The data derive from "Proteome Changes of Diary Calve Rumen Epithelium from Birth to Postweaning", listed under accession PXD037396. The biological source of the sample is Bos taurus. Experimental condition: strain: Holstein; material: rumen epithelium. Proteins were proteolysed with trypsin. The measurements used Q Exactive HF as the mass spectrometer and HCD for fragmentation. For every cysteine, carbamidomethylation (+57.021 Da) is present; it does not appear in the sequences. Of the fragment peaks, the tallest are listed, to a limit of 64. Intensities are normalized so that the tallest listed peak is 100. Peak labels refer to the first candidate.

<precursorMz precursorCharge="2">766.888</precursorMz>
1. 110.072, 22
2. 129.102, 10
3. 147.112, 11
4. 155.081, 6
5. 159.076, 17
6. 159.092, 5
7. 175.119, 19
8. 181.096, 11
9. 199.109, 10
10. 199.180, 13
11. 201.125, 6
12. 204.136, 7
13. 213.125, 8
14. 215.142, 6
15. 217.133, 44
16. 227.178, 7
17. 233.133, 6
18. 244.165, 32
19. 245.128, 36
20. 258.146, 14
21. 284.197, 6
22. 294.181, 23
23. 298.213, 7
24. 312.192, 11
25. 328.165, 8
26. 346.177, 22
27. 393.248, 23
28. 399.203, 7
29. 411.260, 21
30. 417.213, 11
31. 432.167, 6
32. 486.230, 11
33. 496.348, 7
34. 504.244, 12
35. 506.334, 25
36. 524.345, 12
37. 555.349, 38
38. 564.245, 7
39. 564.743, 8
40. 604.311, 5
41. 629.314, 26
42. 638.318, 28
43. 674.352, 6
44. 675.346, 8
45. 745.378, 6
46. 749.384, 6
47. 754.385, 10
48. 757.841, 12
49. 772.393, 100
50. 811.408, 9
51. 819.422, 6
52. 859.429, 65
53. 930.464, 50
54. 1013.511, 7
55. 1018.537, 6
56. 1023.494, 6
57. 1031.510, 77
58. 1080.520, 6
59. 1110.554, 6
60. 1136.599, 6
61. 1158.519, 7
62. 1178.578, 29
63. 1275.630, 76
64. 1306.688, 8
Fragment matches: 175.119 -> y1 +R; 604.311 -> y6; 675.346 -> y7 +A; 772.393 -> y8 +P; 859.429 -> y9 +S; 930.464 -> y10 +A; 1031.510 -> y11 +T; 1178.578 -> y12 +F; 1275.630 -> y13 +P; 638.318 -> y13^2; 159.076 -> b2 +SA; 258.146 -> b3 +V; 674.352 -> b7; 754.385 -> y8-H2O; 1013.511 -> y11-H2O; 629.314 -> y13-H2O^2; 217.133 -> PF-CO internal; 245.128 -> PF internal; 328.165 -> PFT-H2O internal; 346.177 -> PFT internal; 417.213 -> PFTA internal; 504.244 -> PFTAS internal
Peptide: SAVPFTASPASSSAPR
Match confidence: 99%
Modifications: none
Molecular formula: C66H105N19O23
Theoretical neutral mass: 1531.7631 Da
Intensity explained: 60%
Bond coverage: 10 of 15
Protein match: PDZ and LIM domain 1 (PDLIM1, A6H7E3)
Neutral mass: 1531.761 Da
Order not shown by the fragments: S1-A2, S11-P15